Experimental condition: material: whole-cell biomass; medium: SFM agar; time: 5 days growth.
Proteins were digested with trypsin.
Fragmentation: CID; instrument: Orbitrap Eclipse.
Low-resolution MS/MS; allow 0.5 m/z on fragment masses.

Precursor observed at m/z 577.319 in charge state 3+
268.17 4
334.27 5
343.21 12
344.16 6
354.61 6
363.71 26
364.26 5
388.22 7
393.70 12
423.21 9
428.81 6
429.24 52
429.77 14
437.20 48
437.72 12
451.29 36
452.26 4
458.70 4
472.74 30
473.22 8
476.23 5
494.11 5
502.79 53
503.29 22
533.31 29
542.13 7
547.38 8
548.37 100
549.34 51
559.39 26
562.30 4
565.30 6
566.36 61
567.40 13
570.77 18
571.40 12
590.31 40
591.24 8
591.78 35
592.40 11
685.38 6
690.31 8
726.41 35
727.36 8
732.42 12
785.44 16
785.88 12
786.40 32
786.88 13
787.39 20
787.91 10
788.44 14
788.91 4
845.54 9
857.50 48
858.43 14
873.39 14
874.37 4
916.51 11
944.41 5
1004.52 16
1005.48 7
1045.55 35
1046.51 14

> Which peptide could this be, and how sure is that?
(+304.21)-DGIPVAFC(+57.02)DK(+304.21) [99%]

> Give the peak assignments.
- 451.29: y1
- 566.36: y2
- 726.41: y3
- 363.71: y3^2
- 873.39: y4
- 437.20: y4^2
- 944.41: y5
- 472.74: y5^2
- 570.77: y7^2
- 590.31: b3
- 786.40: b5
- 393.70: b5^2
- 857.50: b6
- 429.24: b6^2
- 1004.52: b7
- 502.79: b7^2
- 452.26: y1 iso1
- 567.40: y2 iso1
- 591.24: b3 iso1
- 727.36: y3 iso1
- 858.43: b6 iso1
- 874.37: y4 iso1
- 1005.48: b7 iso1

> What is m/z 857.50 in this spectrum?
The annotation at m/z 857.50 is b6, which stands for the first 6 residues (DGIPVA), charge 1+.